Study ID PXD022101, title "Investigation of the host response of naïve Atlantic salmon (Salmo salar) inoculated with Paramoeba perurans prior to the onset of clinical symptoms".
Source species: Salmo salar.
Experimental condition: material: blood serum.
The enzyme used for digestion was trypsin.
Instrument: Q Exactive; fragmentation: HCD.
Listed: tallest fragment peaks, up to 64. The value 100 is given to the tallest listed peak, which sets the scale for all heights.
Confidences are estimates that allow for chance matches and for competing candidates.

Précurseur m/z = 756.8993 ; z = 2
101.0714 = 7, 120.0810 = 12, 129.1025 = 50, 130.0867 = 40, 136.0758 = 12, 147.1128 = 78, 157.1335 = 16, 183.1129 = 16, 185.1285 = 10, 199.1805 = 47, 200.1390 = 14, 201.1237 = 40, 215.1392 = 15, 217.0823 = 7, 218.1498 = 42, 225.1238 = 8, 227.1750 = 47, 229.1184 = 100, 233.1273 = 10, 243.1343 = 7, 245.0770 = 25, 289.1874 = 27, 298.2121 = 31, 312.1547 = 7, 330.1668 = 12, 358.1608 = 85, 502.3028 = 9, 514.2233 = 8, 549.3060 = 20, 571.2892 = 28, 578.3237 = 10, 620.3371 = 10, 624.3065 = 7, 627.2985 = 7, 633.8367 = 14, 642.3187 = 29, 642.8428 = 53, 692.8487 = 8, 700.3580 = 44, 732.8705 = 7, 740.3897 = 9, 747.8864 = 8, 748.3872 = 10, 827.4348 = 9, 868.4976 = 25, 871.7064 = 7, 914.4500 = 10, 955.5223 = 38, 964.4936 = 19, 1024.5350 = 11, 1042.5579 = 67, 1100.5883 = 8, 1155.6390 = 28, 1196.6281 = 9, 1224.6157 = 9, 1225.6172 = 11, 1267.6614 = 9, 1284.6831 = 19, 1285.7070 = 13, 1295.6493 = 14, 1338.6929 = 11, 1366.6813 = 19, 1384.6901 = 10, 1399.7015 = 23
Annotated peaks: nothing assigned
Top candidate: no confident match
Observed mass: 1511.784 Da